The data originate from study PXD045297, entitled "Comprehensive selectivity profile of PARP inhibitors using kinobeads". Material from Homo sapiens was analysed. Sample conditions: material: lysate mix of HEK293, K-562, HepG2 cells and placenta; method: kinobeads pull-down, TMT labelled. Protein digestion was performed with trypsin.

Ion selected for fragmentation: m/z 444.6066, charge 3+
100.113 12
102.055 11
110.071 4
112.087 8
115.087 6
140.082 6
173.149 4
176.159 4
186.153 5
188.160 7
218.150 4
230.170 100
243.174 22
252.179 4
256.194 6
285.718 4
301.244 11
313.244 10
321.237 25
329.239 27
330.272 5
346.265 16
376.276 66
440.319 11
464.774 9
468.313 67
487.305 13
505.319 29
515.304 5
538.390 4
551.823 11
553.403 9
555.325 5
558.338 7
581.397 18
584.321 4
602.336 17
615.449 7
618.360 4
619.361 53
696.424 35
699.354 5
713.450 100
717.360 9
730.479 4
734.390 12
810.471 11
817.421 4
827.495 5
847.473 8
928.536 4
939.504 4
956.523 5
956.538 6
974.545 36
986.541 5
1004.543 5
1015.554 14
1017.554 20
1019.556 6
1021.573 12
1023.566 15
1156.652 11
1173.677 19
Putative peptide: (+229.16)-VRLDNEK(+229.16)
How sure: 0.99
Other candidates: none
Mods: a TMT 6/10/11-plex tag on the N-terminus and a TMT 6/10/11-plex tag on K7 | Molecular formula: C52[13C]8H104N14[15N]2O17 | Calculated mass: 1330.7974 Da | Bonds covered: 6 of 6 | Order taken from the database: none
Peak annotations: 376.276 -> y1, 505.319 -> y2, 619.361 -> y3, 734.390 -> y4, 847.473 -> y5, 329.239 -> b1, 243.174 -> b2²⁺, 713.450 -> b4, 827.495 -> b5, 956.538 -> b6, 487.305 -> y2-H2O, 602.336 -> y3-NH3, 717.360 -> y4-NH3, 986.541 -> y6-NH3, 468.313 -> b2-NH3, 581.397 -> b3-NH3, 696.424 -> b4-NH3, 810.471 -> b5-NH3, 939.504 -> b6-NH3, 301.244 -> a1, 928.536 -> a6, 102.055 -> imm E, 112.087 -> imm R-NH3, 230.170 -> cleaved tag